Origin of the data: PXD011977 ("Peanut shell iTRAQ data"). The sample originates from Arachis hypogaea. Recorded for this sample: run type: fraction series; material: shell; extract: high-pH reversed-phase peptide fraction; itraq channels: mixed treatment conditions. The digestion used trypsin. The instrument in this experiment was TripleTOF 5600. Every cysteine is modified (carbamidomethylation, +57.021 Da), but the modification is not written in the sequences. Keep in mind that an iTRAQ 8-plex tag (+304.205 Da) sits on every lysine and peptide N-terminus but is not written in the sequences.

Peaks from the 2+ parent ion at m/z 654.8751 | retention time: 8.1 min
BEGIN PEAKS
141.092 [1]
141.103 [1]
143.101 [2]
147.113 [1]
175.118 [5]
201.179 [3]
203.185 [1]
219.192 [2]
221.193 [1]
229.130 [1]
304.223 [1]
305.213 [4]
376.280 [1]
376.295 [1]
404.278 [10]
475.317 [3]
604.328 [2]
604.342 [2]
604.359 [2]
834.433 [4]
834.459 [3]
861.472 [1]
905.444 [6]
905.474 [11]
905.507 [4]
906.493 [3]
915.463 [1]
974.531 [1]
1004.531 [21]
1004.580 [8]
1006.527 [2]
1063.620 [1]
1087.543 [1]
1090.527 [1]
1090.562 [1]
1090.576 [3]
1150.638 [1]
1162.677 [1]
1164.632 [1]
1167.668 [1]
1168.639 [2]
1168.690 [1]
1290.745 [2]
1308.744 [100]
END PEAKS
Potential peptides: {"VATESSLAAR": "high"}
Modified residues: only the fixed ones
Intensity explained: 63%
Bond coverage: 4 of 9
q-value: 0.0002
Labelled peaks: 175.12 y1, 604.34 y6, 834.43 y8, 905.47 y9, 404.28 b1, 475.32 b2, 229.13 y2-NH3, 861.47 b6-H2O, 974.53 b7-H2O, 376.28 a1, 1308.74 precursor, 305.21 whole tag